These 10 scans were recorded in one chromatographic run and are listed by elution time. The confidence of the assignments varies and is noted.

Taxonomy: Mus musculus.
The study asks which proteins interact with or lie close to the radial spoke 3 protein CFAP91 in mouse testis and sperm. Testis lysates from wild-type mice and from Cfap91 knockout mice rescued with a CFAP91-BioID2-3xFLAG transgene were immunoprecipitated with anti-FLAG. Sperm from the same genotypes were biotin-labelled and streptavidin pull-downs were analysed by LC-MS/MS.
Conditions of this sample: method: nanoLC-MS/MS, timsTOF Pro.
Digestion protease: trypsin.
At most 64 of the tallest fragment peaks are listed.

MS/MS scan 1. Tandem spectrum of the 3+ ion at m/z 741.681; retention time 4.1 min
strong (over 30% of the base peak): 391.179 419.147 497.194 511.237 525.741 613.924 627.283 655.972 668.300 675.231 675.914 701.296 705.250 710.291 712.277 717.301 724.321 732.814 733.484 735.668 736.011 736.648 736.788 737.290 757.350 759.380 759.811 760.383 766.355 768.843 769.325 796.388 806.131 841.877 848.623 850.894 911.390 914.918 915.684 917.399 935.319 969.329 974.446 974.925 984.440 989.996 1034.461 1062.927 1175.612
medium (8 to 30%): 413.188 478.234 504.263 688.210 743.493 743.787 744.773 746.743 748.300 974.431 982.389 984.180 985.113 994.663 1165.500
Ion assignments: no assignments
Top candidate: not identified

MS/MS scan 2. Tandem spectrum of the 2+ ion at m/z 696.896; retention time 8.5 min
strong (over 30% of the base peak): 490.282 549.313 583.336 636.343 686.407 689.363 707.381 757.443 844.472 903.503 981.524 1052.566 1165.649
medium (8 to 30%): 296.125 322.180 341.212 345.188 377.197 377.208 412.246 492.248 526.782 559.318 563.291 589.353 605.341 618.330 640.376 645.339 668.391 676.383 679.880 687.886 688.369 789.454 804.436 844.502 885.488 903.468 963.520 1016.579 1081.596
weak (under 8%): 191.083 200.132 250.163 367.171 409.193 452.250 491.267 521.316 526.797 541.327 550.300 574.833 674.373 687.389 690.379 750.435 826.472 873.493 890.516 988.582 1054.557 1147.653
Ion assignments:
y6 686.41
y8 844.47
b7 707.38
y9 981.52
y10 1052.57
b9 903.50
b7-H2O 689.36
y4 490.28
y7 757.44
b5 549.31
y11 1165.65
y11++ 583.34
b6 636.34
prec-H2O++ 687.89
b3 341.21
b10 1016.58
b6-H2O 618.33
y5 589.35
prec-NH3++ 688.37
b11++ 559.32
y6-H2O 668.39
y3 377.21
y9-H2O 963.52
b4 412.25
b8 804.44
b7-H2O++ 345.19
b9-H2O 885.49
y8-H2O 826.47
a5 521.32
a10 988.58
y11-H2O 1147.65
y9++ 491.27
int(AHSA) 367.17
b9++ 452.25
y10++ 526.80
Top candidate: [Carbamidomethyl]-GILAHSAPVLTEK
Chance of being right: 75%
Competing matches: n/a

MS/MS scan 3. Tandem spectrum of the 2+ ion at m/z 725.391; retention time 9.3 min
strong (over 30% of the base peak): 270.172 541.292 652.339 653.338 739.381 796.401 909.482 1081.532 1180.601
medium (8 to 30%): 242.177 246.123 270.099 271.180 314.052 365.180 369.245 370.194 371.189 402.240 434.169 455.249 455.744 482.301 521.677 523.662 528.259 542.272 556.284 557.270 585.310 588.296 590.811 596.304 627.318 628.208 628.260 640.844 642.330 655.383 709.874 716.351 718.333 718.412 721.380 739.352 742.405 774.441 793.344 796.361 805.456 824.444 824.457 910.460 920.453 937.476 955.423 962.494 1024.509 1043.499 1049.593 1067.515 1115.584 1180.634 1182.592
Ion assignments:
y8 796.40
y12 1180.60
y11 1081.53
y9 909.48
b5 541.29
y7 739.38
y10 1024.51
y5 585.31
y7++ 370.19
b3 369.25
int(VVGD) 371.19
y12++ 590.81
y9++ 455.25
y6 642.33
Top candidate: [Carbamidomethyl]-LVVGDLGPGGQQPR
Chance of being right: 75%
Competing matches: n/a

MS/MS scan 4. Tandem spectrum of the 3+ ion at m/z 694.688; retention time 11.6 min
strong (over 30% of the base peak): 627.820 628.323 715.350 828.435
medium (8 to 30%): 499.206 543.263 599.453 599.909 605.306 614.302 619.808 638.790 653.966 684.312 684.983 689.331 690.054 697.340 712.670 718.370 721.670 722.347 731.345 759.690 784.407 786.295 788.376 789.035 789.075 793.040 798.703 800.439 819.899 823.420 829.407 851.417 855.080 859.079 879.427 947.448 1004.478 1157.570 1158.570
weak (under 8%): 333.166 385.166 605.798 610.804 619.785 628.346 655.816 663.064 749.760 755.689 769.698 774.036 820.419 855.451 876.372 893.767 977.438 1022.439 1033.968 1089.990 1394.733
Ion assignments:
b7 828.44
y11++ 627.82
y11++ isotope 628.32
b6 715.35
a7 800.44
y10 isotope 1158.57
y8 947.45
y10 1157.57
y6 718.37
b6-H2O 697.34
b4 543.26
b5 614.30
Top candidate: RAWEATLPPLNDSVQAE[Carbamidomethyl]K
Chance of being right: 35%
Competing matches: n/a

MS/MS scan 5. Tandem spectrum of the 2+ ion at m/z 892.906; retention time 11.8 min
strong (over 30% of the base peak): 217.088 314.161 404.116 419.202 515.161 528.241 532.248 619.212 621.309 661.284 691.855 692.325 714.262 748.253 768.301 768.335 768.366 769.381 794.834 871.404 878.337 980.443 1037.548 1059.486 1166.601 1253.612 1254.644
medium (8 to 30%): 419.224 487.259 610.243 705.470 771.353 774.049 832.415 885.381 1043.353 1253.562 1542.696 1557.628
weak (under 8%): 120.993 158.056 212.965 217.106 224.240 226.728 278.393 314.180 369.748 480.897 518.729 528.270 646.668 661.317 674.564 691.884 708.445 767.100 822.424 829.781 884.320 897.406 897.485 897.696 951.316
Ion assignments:
y9 1037.55
b4-NH3 515.16
y10 1166.60
y11 1253.61
y6 768.37
b3 404.12
b6 748.25
y5 621.31
b5 619.21
y13++ 771.35
Top candidate: [Carbamidomethyl]-GEC[Carbamidomethyl]QSEGVLFFQGNR
Chance of being right: 70%
Competing matches: n/a

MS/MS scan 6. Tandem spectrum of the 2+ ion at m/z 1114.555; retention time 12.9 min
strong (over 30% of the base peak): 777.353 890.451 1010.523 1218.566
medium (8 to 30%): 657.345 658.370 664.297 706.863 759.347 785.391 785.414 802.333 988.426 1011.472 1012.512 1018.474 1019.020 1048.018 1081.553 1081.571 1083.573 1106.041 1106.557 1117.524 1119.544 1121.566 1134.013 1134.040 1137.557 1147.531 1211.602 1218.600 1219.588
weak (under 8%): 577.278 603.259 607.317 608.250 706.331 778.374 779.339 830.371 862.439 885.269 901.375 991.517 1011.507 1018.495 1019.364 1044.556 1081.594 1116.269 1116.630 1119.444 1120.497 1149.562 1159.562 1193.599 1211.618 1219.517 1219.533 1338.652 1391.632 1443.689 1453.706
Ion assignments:
y10 1010.52
b7 890.45
b6 777.35
b10 1218.57
b9 1147.53
y7 785.41
y6 657.35
b6-H2O 759.35
a9 1119.54
prec-NH3++ 1106.04
y11 1081.57
b4 577.28
y12-NH3 1193.60
y13 1338.65
b13 1443.69
b8 1018.50
a7 862.44
b5 706.33
Top candidate: [Carbamidomethyl]-LFVC[Carbamidomethyl]EALQEAPGAQPQAVDK
Chance of being right: 40%
Competing matches: n/a

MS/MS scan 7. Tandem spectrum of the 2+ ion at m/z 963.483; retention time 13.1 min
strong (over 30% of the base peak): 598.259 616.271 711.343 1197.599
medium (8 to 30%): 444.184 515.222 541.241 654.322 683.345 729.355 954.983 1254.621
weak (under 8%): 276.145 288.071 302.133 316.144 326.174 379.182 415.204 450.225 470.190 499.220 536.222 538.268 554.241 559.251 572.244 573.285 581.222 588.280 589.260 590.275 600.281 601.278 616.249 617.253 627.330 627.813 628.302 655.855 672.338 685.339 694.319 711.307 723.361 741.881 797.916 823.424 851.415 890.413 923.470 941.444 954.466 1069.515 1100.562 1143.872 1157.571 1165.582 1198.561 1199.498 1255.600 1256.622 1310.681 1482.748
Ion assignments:
b5-H2O 598.26
y11 1197.60
b6-H2O 711.34
b5 616.27
b3 444.18
b6 729.36
b4 515.22
prec-NH3++ 954.98
y12++ 655.86
y14 1482.75
y8 890.41
prec-H2O++ 954.47
y10 1100.56
int(EAT) 302.13
y14++ 741.88
b8 923.47
y12 1310.68
y15-NH3++ 797.92
Top candidate: [Carbamidomethyl]-AWEATLPPLNDSVQAEK
Chance of being right: 40%
Competing matches: n/a

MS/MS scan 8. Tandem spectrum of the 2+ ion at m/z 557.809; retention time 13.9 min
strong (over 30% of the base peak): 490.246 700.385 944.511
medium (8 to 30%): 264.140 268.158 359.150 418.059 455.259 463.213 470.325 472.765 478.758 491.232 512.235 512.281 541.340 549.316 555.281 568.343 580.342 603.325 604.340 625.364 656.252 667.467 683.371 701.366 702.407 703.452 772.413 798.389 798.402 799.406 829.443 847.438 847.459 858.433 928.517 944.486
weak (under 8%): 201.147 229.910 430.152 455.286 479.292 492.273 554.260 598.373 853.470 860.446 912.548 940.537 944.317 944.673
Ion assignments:
y6 700.39
y8 944.51
y4 490.25
int(PFPI) 455.26
int(PFPII) 568.34
y8++ 472.77
y7 847.46
b2 268.16
y6-NH3 683.37
y3-H2O 359.15
y7-H2O 829.44
b4 512.28
y5 603.33
b5 625.36
b7 853.47
Top candidate: [Carbamidomethyl]-LPFPIIDDK
Chance of being right: 85%
Competing matches: n/a
Matched intensity: 50%

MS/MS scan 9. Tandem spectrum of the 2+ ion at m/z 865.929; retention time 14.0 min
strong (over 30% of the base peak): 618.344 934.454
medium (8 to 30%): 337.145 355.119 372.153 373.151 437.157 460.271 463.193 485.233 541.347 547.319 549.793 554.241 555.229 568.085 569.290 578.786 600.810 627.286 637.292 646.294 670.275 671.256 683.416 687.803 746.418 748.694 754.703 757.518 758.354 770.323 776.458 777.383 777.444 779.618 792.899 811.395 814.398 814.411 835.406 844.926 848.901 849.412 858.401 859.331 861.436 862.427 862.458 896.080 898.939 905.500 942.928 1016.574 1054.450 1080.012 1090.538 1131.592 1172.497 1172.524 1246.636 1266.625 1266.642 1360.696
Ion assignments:
y9 1016.57
y14-H2O++ 792.90
y10 1131.59
b3 372.15
b3-NH3 355.12
b4 485.23
b9-NH3 1054.45
y11 1246.64
b10 1172.50
y5-H2O 541.35
Top candidate: [Carbamidomethyl]-AQDLDDLENTVATLR
Chance of being right: 40%
Competing matches: n/a

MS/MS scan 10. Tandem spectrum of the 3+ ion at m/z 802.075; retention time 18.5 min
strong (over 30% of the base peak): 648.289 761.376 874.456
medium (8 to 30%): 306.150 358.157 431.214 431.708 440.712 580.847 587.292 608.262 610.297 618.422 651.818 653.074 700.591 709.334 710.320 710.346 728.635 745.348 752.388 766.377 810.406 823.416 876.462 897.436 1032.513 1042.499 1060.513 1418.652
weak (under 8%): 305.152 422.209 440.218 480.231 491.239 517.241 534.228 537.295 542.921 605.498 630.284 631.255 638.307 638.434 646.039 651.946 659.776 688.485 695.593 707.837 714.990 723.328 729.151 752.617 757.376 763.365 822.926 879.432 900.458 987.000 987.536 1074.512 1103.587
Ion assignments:
y7 874.46
y6 761.38
y5 648.29
b7 810.41
b9 1060.51
b9-H2O 1042.50
b11++ 651.82
b12++ 709.33
b8-NH3++ 440.71
int(LED) 358.16
b8 897.44
b10++ 587.29
b5 610.30
b4-H2O 491.24
b8-H2O++ 440.22
b13-NH3++ 757.38
b8-H2O 879.43
y5-NH3 631.26
y8 987.54
y5-H2O 630.28
b3 422.21
Top candidate: [Carbamidomethyl]-VHQSTVTSYLEDIILNTEER
Chance of being right: 45%
Competing matches: VH[Carbamidomethyl]QSTVTSYLEDIILNTEER (25%)
The site of the modification is ambiguous.